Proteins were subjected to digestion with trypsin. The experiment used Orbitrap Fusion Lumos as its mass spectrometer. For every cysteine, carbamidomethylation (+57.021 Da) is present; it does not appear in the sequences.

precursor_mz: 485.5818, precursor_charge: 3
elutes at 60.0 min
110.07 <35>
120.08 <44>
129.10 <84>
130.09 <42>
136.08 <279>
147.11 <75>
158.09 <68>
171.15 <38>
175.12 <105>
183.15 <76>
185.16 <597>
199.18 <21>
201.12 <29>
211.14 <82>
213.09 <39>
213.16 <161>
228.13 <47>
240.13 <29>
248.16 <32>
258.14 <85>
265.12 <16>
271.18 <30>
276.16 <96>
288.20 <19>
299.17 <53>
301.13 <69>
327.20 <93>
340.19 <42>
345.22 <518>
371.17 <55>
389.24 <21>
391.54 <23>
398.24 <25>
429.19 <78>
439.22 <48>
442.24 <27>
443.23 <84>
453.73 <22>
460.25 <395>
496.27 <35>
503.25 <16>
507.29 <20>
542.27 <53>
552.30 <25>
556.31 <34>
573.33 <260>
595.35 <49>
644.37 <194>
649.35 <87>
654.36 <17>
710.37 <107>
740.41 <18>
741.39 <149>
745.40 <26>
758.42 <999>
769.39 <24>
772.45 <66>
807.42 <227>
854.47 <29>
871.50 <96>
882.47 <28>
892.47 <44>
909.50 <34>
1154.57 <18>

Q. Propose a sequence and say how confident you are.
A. YHQLYTPLYEK - very strong

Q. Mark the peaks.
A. y1 147.11, y2 276.16, y3 439.22, y4 552.30, y5 649.35, b2 301.13, b3 429.19, b4 542.27, y1-H2O 129.10, y1-NH3 130.09, y2-H2O 258.14, imm H 110.07, imm Y 136.08
Probable second peptide in the scan: YPDVTFTK (2+, m/z 485.75): y2 248.16, y4 496.27, y5 595.35, y6 710.37, y7 807.42